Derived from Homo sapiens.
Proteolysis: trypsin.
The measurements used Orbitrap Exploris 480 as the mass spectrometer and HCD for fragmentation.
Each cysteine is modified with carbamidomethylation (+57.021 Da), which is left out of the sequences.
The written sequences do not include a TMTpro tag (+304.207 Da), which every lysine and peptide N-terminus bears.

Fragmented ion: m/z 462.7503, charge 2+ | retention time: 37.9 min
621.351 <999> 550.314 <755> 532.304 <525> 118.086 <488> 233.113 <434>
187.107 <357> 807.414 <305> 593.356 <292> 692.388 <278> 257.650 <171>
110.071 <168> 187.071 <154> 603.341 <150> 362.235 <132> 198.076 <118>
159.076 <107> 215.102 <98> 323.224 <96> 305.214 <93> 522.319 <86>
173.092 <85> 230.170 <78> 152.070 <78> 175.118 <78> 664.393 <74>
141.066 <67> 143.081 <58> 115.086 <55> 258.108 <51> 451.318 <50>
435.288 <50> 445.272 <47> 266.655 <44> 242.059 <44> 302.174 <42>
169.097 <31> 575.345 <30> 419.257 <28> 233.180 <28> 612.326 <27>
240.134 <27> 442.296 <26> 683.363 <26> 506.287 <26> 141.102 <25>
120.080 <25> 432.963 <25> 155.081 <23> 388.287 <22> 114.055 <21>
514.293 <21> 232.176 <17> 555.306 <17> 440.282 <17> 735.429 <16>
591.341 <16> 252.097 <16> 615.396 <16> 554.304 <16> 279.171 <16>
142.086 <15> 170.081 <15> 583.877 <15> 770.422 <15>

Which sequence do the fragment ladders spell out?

Converting the precursor at m/z 462.7503 (2+) to neutral mass gives 923.486 Da.

The b-ion series, read from the N-terminus, with a start of 1.007 (one proton):
b1 362.235: +361.228 = G with the terminal +304.21
b3 550.314: +188.079 = a gap that may be G + M, or S + T (this step gives no order)
b4 621.351: +71.037 = A
b5 692.388: +71.037 = A
b6 807.414: +115.026 = D
Whole peptide (MH+, less water) minus the last b ion: 99.07 = V

Result: G[188.079]AADV, incomplete where a mass is shown.

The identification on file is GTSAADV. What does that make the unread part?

188.079: TS, 188.080 by calculation
Total: 923.488 Da calculated, 923.486 Da from the precursor.

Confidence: strong
Peaks accounted for:
internal-AA-CO 115.086
y1 118.086
internal-SA-H2O 141.066
internal-AA 143.081
internal-SA 159.076
internal-AD 187.071
y2-H2O 215.102
y2 233.113
internal-AAD 258.108
intact tag 305.214
b1 362.235
a2 435.288
b2-H2O 445.272
a3 522.319
b3-H2O 532.304
b3 550.314
a4 593.356
b4-H2O 603.341
b4 621.351
a5 664.393
b5 692.388
b6 807.414